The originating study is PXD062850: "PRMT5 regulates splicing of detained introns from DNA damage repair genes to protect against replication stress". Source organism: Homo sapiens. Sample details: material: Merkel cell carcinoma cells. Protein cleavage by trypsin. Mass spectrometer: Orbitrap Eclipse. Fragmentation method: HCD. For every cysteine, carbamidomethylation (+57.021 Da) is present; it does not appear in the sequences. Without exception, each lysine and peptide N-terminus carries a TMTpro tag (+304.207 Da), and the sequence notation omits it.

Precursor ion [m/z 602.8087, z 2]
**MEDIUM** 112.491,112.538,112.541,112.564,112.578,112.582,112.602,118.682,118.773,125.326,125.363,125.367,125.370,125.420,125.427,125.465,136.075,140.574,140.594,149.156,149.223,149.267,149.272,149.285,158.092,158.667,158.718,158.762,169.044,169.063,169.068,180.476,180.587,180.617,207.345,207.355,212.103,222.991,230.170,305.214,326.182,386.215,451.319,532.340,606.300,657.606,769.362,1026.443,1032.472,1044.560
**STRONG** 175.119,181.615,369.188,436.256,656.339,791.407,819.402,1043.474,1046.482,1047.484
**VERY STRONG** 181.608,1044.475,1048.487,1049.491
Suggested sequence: MYGYPNR
Conf.: 0.95
Mods: only the fixed ones
Share of listed intensity explained: 24%
Backbone bonds with an ion: 5 of 6
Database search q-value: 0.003
From protein: Coatomer subunit alpha (COPA, P53621)
Position in protein: 979-985
Precursor neutral mass: 1203.603 Da
Peak labels: 136.075 imm Y, 158.092 y(1)-17, 175.119 y(1), 305.214 whole tag, 369.188 y(3)-17, 386.215 y(3), 436.256 b(1), 606.300 y(5), 656.339 b(3), 769.362 y(6), 791.407 a(4), 819.402 b(4)